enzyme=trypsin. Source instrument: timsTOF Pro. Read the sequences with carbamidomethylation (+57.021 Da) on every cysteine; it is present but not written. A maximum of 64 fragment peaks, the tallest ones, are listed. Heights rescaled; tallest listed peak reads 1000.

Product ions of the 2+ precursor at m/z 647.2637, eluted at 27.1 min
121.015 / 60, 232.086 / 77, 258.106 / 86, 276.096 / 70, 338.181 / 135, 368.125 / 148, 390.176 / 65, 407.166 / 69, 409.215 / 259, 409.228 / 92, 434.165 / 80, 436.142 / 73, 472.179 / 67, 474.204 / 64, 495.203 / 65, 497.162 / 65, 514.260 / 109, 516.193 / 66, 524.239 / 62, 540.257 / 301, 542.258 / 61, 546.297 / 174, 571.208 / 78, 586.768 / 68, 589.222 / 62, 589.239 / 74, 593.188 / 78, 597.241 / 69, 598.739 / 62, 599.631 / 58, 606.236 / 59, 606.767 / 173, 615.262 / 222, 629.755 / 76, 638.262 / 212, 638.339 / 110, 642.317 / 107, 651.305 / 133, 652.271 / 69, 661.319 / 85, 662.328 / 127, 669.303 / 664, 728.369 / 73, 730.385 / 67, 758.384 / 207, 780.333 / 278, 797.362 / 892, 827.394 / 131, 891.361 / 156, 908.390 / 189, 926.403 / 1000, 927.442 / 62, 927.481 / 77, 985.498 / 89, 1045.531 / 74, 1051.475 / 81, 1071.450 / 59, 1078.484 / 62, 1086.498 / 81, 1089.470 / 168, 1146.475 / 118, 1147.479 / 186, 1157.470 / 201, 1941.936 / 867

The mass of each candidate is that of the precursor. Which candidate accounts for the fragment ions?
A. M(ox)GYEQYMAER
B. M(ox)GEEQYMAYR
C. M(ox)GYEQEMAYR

M(ox)GYEQEMAYR, labeled C.

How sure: very high, 99%
Ion assignments: 338.181 y2+; 409.215 y3+; 540.257 y4+; 669.303 y5+; 797.362 y6+; 926.403 y7+; 1089.470 y8+; 1146.475 y9+; 368.125 b3+; 497.162 b4+; 652.271 y5-NH3+; 780.333 y6-NH3+; 390.176 y6-H2O++; 908.390 y7-H2O+; 1071.450 y8-H2O+; 615.262 precursor-CH4SO++; 638.262 precursor-H2O++; 258.106 int. EQ